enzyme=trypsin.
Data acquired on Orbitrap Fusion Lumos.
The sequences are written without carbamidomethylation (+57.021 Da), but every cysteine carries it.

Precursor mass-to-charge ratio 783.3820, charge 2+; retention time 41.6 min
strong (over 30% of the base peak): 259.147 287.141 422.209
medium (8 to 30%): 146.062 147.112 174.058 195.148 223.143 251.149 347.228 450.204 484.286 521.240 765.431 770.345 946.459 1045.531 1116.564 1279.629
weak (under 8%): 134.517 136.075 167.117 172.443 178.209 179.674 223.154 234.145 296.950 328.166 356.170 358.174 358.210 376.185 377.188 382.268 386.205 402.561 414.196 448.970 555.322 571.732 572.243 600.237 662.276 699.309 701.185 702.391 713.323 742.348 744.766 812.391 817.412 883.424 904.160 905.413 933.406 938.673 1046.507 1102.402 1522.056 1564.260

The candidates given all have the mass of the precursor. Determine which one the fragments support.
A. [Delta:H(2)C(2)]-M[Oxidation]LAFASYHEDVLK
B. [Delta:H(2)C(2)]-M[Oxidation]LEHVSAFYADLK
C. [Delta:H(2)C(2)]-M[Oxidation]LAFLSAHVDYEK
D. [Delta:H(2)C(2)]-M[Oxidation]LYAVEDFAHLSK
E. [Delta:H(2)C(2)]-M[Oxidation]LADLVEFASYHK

D, peptide [Delta:H(2)C(2)]-M[Oxidation]LYAVEDFAHLSK. b and y ions that find a matching peak: 5 for A, 4 for B, 5 for C, 15 for D and 5 for E.

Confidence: 0.90
Peaks accounted for:
  136.075 immonium Y
  146.062 a1
  147.112 y1
  174.058 b1
  223.143 b2-CH4SO
  223.154 int. HL-CO
  234.145 y2
  251.149 int. HL
  259.147 a2
  287.141 b2
  347.228 y3
  356.170 int. FAH
  386.205 b3-CH4SO
  422.209 a3
  450.204 b3
  484.286 y4
  521.240 b4
  555.322 y5
  702.391 y6
  817.412 y7
  946.459 y8
  1045.531 y9
  1116.564 y10
  1279.629 y11